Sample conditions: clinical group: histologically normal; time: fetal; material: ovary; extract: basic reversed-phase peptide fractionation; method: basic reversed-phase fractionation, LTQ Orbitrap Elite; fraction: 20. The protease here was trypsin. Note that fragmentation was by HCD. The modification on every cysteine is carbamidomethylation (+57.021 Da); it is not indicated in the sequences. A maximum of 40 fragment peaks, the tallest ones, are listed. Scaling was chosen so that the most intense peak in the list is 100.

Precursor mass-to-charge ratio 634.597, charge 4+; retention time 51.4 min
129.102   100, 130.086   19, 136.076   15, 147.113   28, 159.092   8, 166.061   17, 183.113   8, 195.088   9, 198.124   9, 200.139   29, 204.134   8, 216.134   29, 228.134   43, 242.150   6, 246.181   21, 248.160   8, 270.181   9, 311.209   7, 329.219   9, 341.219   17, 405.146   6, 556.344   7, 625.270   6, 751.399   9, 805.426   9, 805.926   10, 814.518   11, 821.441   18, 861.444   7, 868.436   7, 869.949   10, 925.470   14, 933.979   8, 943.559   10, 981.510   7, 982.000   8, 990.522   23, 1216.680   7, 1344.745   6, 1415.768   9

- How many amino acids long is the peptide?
  It contains 22 residues.

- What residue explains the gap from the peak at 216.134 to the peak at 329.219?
  The step is 113.085; leucine or isoleucine (L/I) has residue mass 113.084 and matches it.

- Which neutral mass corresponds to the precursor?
  The expression (m/z − 1.00728) × 4 evaluates to 2534.359 Da.

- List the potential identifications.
  SKLNILQEGHAQCLEAVRLEVK (confidence 99%)

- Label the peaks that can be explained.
  y(1)-H2O+ 129.102 | y(1)-NH3+ 130.086 | y(1)+ 147.113 | int GH 195.088 | b(2)-H2O+ 198.124 | int LN-CO 200.139 | b(2)+ 216.134 | int LN 228.134 | int LQ 242.150 | y(2)+ 246.181 | b(3)-H2O+ 311.209 | b(3)+ 329.219 | int LNI 341.219 | b(5)+ 556.344 | y(14)++ 805.426 | y(14)++ 13C 805.926 | y(7)+ 814.518 | b(15)++ 861.444 | y(15)++ 869.949 | y(16)-NH3++ 925.470 | y(16)++ 933.979 | y(8)+ 943.559 | y(17)-H2O++ 981.510 | y(17)-NH3++ 982.000 | y(17)++ 990.522 | y(10)+ 1216.680 | y(12)+ 1415.768

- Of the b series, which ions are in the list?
  b2, b3, b5 and b15.

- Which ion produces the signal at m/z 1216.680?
  Identity of m/z 1216.680: y(10)+ - the last 10 residues (CLEAVRLEVK), charge 1+.

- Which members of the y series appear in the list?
  y1, y2, y7, y8, y10, y12, y14, y15, y16 and y17.